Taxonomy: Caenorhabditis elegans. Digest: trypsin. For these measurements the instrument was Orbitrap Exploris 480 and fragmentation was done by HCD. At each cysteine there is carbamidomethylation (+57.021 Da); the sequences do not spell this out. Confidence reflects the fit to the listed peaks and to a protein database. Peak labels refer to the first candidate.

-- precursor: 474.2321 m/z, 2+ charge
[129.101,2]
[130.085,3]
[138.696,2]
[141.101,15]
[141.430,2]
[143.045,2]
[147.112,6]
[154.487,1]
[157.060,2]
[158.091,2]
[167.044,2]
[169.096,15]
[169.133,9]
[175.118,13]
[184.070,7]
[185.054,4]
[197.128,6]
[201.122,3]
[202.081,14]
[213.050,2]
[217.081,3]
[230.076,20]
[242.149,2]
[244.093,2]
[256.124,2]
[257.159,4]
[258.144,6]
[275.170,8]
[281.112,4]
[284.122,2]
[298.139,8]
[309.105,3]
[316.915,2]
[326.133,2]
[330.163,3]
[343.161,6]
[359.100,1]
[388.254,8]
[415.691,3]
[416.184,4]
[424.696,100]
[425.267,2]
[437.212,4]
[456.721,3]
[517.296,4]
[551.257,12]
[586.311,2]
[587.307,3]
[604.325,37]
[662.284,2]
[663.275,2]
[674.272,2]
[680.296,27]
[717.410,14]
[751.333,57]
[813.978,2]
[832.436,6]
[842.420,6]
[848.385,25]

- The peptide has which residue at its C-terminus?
  Arginine (R)

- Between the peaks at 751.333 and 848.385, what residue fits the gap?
  Delta = 97.052; match: proline (P) (residue mass 97.053).

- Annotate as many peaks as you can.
  y1+ 175.12, y3+ 437.21, y4+ 551.26, y5+ 680.30, y6+ 751.33, y7+ 848.39, y7++ 424.70, b2+ 197.13, y1-NH3+ 158.09, y5-H2O+ 662.28, y5-NH3+ 663.28, y7-H2O++ 415.69, y7-NH3++ 416.18, a2+ 169.13, int. PA-CO 141.10, int. PA 169.10, int. EN 244.09, int. PAE 298.14, int. PAENFD 674.27

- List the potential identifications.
  VPAENFDR (99%)